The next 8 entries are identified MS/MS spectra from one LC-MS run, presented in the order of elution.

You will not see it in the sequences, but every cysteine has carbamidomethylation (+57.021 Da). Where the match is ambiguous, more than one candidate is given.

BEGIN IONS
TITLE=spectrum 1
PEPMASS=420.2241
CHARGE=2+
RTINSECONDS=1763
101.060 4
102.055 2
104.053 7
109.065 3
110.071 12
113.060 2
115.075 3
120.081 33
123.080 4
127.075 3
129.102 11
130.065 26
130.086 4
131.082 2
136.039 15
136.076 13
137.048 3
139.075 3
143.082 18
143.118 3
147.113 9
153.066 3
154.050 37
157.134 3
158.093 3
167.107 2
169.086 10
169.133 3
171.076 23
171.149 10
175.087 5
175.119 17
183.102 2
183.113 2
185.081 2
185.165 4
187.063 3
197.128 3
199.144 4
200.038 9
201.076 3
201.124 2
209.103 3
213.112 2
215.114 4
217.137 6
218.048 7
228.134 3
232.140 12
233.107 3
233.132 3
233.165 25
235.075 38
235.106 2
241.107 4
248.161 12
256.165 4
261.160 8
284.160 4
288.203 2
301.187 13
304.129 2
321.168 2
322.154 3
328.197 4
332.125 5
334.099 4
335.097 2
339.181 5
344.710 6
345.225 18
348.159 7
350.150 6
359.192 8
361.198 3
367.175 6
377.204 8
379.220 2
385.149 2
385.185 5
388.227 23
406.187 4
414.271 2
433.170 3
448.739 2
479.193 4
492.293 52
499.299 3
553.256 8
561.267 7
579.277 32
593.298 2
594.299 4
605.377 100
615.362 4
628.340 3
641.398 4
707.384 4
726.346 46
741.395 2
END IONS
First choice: SM[Oxidation]LFIGR
How sure: firm
Alternatives: none close
PTMs: oxidation on M2; Molecular formula: C37H62N10O10S; Calculated mass: 838.4371 Da; Cleavages seen: 5 of 6; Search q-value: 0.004; Protein: Glutamine--fructose-6-phosphate aminotransferase [isomerizing] (glmS, D6B295); Order not fixed by the main ion series: S1-M2
Annotated peaks:
* 104.053 = immonium M
* 120.081 = immonium F
* 158.093 = y1-NH3
* 171.076 = b2-CH4SO
* 175.119 = y1
* 215.114 = y2-NH3
* 232.140 = y2
* 235.075 = b2
* 284.160 = b3-CH4SO
* 328.197 = y3-NH3
* 345.225 = y3
* 348.159 = b3
* 388.227 = precursor-CH4SO++
* 492.293 = y4
* 605.377 = y5

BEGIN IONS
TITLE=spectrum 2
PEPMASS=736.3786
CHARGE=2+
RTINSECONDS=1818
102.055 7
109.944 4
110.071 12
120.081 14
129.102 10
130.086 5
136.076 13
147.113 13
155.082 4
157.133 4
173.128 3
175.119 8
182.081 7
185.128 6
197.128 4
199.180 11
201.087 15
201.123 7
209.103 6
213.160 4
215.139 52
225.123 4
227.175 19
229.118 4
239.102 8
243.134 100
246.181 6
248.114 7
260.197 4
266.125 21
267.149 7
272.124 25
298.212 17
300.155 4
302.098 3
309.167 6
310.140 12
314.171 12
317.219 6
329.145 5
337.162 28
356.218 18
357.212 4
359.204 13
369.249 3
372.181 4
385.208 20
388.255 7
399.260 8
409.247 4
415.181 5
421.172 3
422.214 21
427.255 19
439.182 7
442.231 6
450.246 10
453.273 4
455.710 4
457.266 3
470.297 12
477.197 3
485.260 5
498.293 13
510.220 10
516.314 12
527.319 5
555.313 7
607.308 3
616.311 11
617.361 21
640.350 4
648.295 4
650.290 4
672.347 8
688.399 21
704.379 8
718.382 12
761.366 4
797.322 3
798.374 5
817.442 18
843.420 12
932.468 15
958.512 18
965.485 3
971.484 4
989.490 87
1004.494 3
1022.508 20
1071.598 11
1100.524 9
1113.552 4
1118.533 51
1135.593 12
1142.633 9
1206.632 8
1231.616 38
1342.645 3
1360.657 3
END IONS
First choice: GAHAIGGM[Oxidation]AAFIPSR
How sure: good
Alternatives: none close
PTMs: oxidation on M8; Molecular formula: C64H102N20O18S; Calculated mass: 1470.7402 Da; Cleavages seen: 7 of 14; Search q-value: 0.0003; Order not fixed by the main ion series: G1-A2, G7-I12, P13-S14
Annotated peaks:
* 110.071 = immonium H
* 120.081 = immonium F
* 175.119 = y1
* 248.114 = b3-H2O
* 266.125 = b3
* 309.167 = a4
* 337.162 = b4
* 359.204 = y3
* 450.246 = b5
* 640.350 = y13-CH4SO++
* 672.347 = y13++
* 704.379 = precursor-CH4SO++
* 958.512 = y10-CH4SO
* 965.485 = y9
* 1004.494 = y10-H2O
* 1022.508 = y10
* 1071.598 = y11-CH4SO
* 1113.552 = b12
* 1135.593 = y11
* 1142.633 = y12-CH4SO
* 1206.632 = y12
Probable second peptide in the scan: LELEGDEATGAAAVK, 2+, precursor 737.38. Ions: y1 147.113, b2 243.134, y2 246.181, y3 317.219, b3 356.218, y4 388.255, b4 485.260, y6 516.314, y7 617.361, y8 688.399, y9 817.442, y10 932.468, y11 989.490, y12 1118.533, y13 1231.616, y14 1360.657

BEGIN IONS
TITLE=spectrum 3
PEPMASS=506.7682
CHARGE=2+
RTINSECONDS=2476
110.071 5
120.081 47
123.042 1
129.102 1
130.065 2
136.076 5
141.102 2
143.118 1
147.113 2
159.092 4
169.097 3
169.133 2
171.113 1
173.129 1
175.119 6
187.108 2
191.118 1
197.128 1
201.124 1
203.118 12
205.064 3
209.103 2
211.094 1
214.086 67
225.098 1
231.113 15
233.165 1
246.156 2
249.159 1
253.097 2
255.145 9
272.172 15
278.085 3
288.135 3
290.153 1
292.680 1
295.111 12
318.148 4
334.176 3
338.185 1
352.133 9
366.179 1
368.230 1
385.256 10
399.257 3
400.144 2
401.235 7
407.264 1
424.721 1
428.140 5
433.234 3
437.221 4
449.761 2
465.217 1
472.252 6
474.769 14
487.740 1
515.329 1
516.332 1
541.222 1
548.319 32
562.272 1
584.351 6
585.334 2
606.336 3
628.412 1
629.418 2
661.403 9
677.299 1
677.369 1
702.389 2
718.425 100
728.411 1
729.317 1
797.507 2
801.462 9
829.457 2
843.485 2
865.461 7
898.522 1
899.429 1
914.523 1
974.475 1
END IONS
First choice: FM[Oxidation]GLYLPR
How sure: firm
Alternatives: none close
PTMs: oxidation on M2; Molecular formula: C48H73N11O11S; Calculated mass: 1011.5212 Da; Cleavages seen: 7 of 7; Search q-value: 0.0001; Order not fixed by the main ion series: none
Annotated peaks:
* 120.081 = immonium F
* 136.076 = immonium Y
* 143.118 = internal-GL-CO
* 171.113 = internal-GL
* 175.119 = y1
* 205.064 = internal-M[Oxidation]G
* 231.113 = b2-CH4SO
* 255.145 = y2-NH3
* 272.172 = y2
* 288.135 = b3-CH4SO
* 295.111 = b2
* 318.148 = internal-M[Oxidation]GL
* 334.176 = internal-GLY
* 352.133 = b3
* 368.230 = y3-NH3
* 385.256 = y3
* 401.235 = y7-CH4SO++
* 424.721 = y7-NH3++
* 433.234 = y7++
* 437.221 = a4
* 465.217 = b4
* 474.769 = precursor-CH4SO++
* 548.319 = y4
* 661.403 = y5
* 677.369 = b6-CH4SO
* 718.425 = y6
* 801.462 = y7-CH4SO
* 865.461 = y7

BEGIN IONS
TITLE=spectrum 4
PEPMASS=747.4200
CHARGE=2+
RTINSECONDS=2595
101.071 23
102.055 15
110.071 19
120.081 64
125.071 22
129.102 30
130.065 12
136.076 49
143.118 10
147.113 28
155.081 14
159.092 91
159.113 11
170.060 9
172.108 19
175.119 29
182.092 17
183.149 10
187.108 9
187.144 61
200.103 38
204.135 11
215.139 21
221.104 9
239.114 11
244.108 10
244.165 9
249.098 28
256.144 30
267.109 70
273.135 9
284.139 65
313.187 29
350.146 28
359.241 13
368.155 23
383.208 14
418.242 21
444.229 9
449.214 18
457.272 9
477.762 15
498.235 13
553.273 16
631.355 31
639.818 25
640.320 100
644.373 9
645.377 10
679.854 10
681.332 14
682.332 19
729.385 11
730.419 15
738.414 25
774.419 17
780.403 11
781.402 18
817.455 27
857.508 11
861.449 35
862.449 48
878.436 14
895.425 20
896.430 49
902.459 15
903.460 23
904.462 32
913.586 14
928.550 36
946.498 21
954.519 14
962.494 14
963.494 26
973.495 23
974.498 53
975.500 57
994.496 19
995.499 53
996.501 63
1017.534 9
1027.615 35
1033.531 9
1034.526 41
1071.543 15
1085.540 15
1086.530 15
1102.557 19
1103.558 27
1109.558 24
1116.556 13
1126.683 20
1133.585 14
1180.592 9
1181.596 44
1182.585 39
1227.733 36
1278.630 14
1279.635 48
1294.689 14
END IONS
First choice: EHTVVAQLQELVK
How sure: firm
Alternatives: none close
PTMs: none; Molecular formula: C66H112N18O21; Calculated mass: 1492.8249 Da; Cleavages seen: 6 of 12; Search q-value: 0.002; Order not fixed by the main ion series: E1-H2, Q7-V12
Annotated peaks:
* 101.071 = immonium Q
* 102.055 = a1
* 110.071 = immonium H
* 129.102 = y1-H2O
* 147.113 = y1
* 239.114 = a2
* 249.098 = b2-H2O
* 267.109 = b2
* 350.146 = b3-H2O
* 368.155 = b3
* 449.214 = b4-H2O
* 738.414 = precursor-H2O++
* 857.508 = y7
* 861.449 = b8-NH3
* 928.550 = y8
* 1027.615 = y9
* 1126.683 = y10
* 1227.733 = y11
Probable second peptide in the scan: FGWQAEEAVDIAR, 2+, precursor 746.37. Ions: y1 175.119, y3 359.241, y6 644.373, y8 902.459, y9 973.495

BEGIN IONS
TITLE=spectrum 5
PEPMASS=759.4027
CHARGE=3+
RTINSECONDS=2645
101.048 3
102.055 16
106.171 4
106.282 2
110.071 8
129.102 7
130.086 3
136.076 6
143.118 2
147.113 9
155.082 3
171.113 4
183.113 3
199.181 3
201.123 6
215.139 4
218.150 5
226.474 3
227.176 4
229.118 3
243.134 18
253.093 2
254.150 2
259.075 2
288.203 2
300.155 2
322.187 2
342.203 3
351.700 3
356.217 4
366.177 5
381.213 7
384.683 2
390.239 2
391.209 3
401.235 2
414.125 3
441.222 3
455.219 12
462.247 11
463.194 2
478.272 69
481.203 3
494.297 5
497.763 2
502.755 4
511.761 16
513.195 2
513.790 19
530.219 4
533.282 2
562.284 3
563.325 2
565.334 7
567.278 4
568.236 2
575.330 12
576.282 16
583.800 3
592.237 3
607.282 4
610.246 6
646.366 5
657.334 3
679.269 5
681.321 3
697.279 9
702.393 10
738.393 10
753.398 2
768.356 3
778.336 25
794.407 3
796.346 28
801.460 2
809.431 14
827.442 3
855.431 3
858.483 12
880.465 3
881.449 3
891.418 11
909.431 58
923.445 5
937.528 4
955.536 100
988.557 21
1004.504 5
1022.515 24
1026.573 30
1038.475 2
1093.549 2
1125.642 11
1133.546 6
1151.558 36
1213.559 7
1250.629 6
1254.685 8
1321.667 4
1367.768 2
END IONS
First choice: EVHDESVLLEVAPGVHAIYAK
How sure: firm
Alternatives: none close
PTMs: none; Molecular formula: C103H162N26O32; Calculated mass: 2275.1848 Da; Cleavages seen: 19 of 20; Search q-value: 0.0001; Order not fixed by the main ion series: E1-V2
Annotated peaks:
* 102.055 = a1
* 110.071 = immonium H
* 129.102 = y1-H2O
* 130.086 = y1-NH3
* 136.076 = immonium Y
* 143.118 = internal-VA-CO
* 147.113 = y1
* 155.082 = internal-PG
* 171.113 = internal-VA
* 199.181 = internal-LL-CO
* 201.123 = a2
* 215.139 = internal-LE-CO
* 218.150 = y2
* 227.176 = internal-LL
* 229.118 = b2
* 243.134 = internal-LE
* 253.093 = internal-HD
* 254.150 = internal-PGV
* 300.155 = internal-EVA
* 322.187 = internal-HAI
* 342.203 = internal-LEV
* 351.700 = y6++
* 356.217 = internal-LLE
* 366.177 = b3
* 381.213 = y3
* 391.209 = internal-PGVH
* 401.235 = y7++
* 455.219 = b8++
* 462.247 = internal-PGVHA
* 463.194 = b4-H2O
* 478.272 = y9++
* 481.203 = b4
* 494.297 = y4
* 502.755 = b9-H2O++
* 511.761 = b9++
* 513.790 = y10++
* 563.325 = y11++
* 565.334 = y5
* 567.278 = b10-H2O++
* 575.330 = internal-PGVHAI
* 576.282 = b10++
* 592.237 = b5-H2O
* 610.246 = b5
* 679.269 = b6-H2O
* 697.279 = b6
* 702.393 = y6
* 753.398 = precursor-H2O+++
* 768.356 = a7
* 778.336 = b7-H2O
* 796.346 = b7
* 801.460 = y7
* 858.483 = y8
* 891.418 = b8-H2O
* 909.431 = b8
* 955.536 = y9
* 1004.504 = b9-H2O
* 1022.515 = b9
* 1026.573 = y10
* 1125.642 = y11
* 1133.546 = b10-H2O
* 1151.558 = b10
* 1250.629 = b11
* 1254.685 = y12
* 1321.667 = b12
* 1367.768 = y13

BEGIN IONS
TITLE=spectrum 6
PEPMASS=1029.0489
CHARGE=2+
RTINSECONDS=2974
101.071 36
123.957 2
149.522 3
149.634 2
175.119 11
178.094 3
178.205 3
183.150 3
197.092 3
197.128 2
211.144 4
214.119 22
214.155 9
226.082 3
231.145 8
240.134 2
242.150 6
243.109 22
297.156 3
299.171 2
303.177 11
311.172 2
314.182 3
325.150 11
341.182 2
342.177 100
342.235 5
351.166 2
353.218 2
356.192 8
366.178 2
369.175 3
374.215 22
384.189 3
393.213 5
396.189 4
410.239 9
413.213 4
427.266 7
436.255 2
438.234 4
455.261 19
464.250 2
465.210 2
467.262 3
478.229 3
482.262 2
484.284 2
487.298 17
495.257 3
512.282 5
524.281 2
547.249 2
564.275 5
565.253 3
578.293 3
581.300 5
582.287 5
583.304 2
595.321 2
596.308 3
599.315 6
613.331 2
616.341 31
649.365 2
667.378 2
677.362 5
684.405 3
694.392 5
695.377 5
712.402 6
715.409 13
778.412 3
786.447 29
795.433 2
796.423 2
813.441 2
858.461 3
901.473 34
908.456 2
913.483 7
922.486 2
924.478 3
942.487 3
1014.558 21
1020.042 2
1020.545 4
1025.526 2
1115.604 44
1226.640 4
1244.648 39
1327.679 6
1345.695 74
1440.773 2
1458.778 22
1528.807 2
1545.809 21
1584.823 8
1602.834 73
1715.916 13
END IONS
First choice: VNQIGSLTETLDAVELAQR
How sure: firm
Alternatives: none close
PTMs: none; Molecular formula: C87H149N25O32; Calculated mass: 2056.0800 Da; Cleavages seen: 17 of 18; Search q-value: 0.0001; Order not fixed by the main ion series: V1-N2
Annotated peaks:
* 101.071 = immonium Q
* 175.119 = y1
* 197.092 = b2-NH3
* 214.119 = b2
* 214.155 = internal-QI-CO
* 242.150 = internal-QI
* 243.109 = internal-NQ
* 299.171 = internal-QIG
* 303.177 = y2
* 314.182 = a3
* 325.150 = b3-NH3
* 342.177 = b3
* 356.192 = internal-NQI
* 374.215 = y3
* 413.213 = internal-NQIG
* 427.266 = a4
* 438.234 = b4-NH3
* 455.261 = b4
* 484.284 = a5
* 487.298 = y4
* 495.257 = b5-NH3
* 512.282 = b5
* 581.300 = b6-H2O
* 582.287 = b6-NH3
* 599.315 = b6
* 616.341 = y5
* 684.405 = a7
* 694.392 = b7-H2O
* 695.377 = b7-NH3
* 712.402 = b7
* 715.409 = y6
* 786.447 = y7
* 795.433 = b8-H2O
* 796.423 = b8-NH3
* 813.441 = b8
* 858.461 = y16++
* 901.473 = y8
* 913.483 = y17-H2O++
* 922.486 = y17++
* 924.478 = b9-H2O
* 942.487 = b9
* 1014.558 = y9
* 1020.042 = precursor-H2O++
* 1020.545 = precursor-H2O++ M+1
* 1025.526 = b10-H2O
* 1115.604 = y10
* 1226.640 = y11-H2O
* 1244.648 = y11
* 1327.679 = y12-H2O
* 1345.695 = y12
* 1440.773 = y13-H2O
* 1458.778 = y13
* 1545.809 = y14
* 1584.823 = y15-H2O
* 1602.834 = y15
* 1715.916 = y16

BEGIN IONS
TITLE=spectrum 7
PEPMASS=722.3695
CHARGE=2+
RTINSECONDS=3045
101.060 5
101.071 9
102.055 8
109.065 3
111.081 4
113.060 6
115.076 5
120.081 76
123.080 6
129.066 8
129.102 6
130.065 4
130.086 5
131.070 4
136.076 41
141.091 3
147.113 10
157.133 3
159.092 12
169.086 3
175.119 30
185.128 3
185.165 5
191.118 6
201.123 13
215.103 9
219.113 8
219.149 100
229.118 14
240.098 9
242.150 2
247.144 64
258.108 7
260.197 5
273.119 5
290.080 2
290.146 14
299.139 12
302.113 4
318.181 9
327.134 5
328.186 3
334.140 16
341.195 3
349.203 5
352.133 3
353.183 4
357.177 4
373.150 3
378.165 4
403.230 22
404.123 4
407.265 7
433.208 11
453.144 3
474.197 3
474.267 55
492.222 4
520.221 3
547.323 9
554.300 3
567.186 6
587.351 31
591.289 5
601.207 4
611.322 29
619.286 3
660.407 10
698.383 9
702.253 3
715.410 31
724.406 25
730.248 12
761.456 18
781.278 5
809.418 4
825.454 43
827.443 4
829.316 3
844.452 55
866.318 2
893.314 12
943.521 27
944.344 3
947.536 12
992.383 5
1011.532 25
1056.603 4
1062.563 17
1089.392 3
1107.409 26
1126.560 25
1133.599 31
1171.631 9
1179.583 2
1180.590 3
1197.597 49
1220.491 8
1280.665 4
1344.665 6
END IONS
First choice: VFADWTLGM[Oxidation]FLK
How sure: firm
Alternatives: none close
PTMs: oxidation on M9; Molecular formula: C70H102N14O17S; Calculated mass: 1442.7268 Da; Cleavages seen: 11 of 11; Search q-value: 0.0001; Order not fixed by the main ion series: none
Annotated peaks:
* 120.081 = immonium F
* 129.102 = y1-H2O
* 130.086 = y1-NH3
* 147.113 = y1
* 159.092 = immonium W
* 219.149 = a2
* 247.144 = b2
* 260.197 = y2
* 318.181 = b3
* 334.140 = internal-FAD
* 352.133 = internal-GM[Oxidation]F
* 373.150 = internal-ADW
* 407.265 = y3
* 433.208 = b4
* 474.197 = internal-ADWT
* 520.221 = internal-FADW
* 547.323 = y5-CH4SO
* 554.300 = y4
* 591.289 = a5
* 611.322 = y5
* 619.286 = b5
* 660.407 = y6-CH4SO
* 724.406 = y6
* 761.456 = y7-CH4SO
* 825.454 = y7
* 947.536 = y8-CH4SO
* 1011.532 = y8
* 1062.563 = y9-CH4SO
* 1126.560 = y9
* 1133.599 = y10-CH4SO
* 1179.583 = y10-H2O
* 1180.590 = y10-H2O M+1
* 1197.597 = y10
* 1280.665 = y11-CH4SO
* 1344.665 = y11

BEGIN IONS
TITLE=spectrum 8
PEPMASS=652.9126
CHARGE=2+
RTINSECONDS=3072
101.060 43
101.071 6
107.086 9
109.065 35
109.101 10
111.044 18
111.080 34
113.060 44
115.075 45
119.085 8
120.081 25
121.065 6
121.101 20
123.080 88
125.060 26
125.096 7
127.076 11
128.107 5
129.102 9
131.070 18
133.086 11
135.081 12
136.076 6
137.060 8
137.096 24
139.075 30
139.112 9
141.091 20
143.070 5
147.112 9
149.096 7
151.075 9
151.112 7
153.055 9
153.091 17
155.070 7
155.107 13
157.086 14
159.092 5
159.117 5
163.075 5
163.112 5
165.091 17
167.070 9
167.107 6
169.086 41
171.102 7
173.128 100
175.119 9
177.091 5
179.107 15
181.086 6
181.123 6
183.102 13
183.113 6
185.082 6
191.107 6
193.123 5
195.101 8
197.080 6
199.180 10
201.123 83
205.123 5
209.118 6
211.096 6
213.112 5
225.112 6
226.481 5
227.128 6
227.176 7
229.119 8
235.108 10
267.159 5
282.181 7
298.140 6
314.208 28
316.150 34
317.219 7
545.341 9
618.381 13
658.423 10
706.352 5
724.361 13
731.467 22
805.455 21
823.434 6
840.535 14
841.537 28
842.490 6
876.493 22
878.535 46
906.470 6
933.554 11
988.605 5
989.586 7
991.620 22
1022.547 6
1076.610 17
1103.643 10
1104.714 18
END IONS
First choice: TVLLFLTSLAVK
How sure: firm
Alternatives: none close
PTMs: none; Molecular formula: C63H109N13O16; Calculated mass: 1303.8115 Da; Cleavages seen: 7 of 11; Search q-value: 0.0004; Order not fixed by the main ion series: T1-V2, T7-L9, A10-V11
Annotated peaks:
* 120.081 = immonium F
* 129.102 = y1-H2O
* 147.112 = y1
* 173.128 = a2
* 183.113 = b2-H2O
* 201.123 = b2
* 314.208 = b3
* 317.219 = y3
* 618.381 = y6
* 731.467 = y7
* 878.535 = y8
* 988.605 = b9
* 991.620 = y9
* 1104.714 = y10

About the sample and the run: Protease: trypsin. MS/MS on Orbitrap Exploris 480, fragmentation by HCD.